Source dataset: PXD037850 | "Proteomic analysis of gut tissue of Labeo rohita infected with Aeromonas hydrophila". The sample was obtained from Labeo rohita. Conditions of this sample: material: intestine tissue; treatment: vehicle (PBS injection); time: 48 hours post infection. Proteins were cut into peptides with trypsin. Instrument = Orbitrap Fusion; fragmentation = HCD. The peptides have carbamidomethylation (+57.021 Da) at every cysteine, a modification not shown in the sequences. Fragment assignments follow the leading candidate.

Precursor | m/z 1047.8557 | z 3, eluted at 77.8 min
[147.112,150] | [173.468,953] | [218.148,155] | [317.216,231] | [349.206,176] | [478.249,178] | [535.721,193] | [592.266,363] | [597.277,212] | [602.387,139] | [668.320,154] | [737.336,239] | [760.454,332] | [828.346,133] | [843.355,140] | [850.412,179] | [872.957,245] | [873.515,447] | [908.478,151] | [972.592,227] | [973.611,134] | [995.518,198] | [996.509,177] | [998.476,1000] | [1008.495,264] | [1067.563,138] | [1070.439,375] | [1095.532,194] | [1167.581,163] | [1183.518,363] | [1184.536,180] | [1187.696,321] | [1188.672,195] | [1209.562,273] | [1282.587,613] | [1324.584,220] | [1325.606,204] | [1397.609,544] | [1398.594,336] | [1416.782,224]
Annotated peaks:
* 147.112 = y1
* 218.148 = y2
* 317.216 = y3
* 602.387 = y6
* 760.454 = y8
* 972.592 = y10
* 1187.696 = y12
* 1416.782 = y14
* 872.957 = y17(2+)
* 597.277 = b5
* 668.320 = b6
* 828.346 = b7
* 1070.439 = b9
* 535.721 = b9(2+)
* 1183.518 = b10
* 592.266 = b10(2+)
* 1282.587 = b11
* 1397.609 = b12
ID: HSIQMACQNLVDPACTQSQVLSAATIVAK
Estimated confidence: near certain, 99%
Mods: only the fixed ones
Theoretical neutral mass: 3140.5417 Da
Cleavages seen: 15 of 28